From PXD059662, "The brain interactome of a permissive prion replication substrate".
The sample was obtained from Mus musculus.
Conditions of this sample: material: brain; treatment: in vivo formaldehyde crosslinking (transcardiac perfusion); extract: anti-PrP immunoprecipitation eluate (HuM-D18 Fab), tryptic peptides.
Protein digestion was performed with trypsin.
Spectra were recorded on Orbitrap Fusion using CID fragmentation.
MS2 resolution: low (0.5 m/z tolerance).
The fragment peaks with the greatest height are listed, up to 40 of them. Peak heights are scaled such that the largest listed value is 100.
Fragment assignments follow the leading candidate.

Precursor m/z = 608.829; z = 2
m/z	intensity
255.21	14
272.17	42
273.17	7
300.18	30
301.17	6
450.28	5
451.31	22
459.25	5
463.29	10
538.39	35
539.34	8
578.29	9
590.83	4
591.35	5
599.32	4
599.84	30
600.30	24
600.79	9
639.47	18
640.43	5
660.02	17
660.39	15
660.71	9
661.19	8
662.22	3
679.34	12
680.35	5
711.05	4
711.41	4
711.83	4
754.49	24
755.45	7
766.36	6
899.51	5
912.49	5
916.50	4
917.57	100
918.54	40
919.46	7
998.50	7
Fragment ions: y1 +K(itraq8) = 451.31, y2 +S = 538.39, y3 +T = 639.47, y4 +D = 754.49, y5 +Y = 917.57, y5^2+ = 459.25, b2 +WI = 300.18, b3 +Y = 463.29, b4 +D = 578.29, b5 +T = 679.34, b6 +S = 766.36, y5-H2O = 899.51, y5-H2O^2+ = 450.28, a2 = 272.17, prec-H2O^2+ = 599.84, y2 isotope = 539.34, y3 isotope = 640.43, b5 isotope = 680.35, y4 isotope = 755.45, y5 isotope = 918.54
Proposed sequence: WIYDTSK(itraq8)
How sure: 98%
Could also be: none in contention
Chemical formula: C50[13C]7H85N12[15N]O16
Calculated mass: 1215.6442 Da
Bond coverage: 5 of 6
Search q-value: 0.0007
Observed mass: 1215.643 Da
Order taken from the database: W1-I2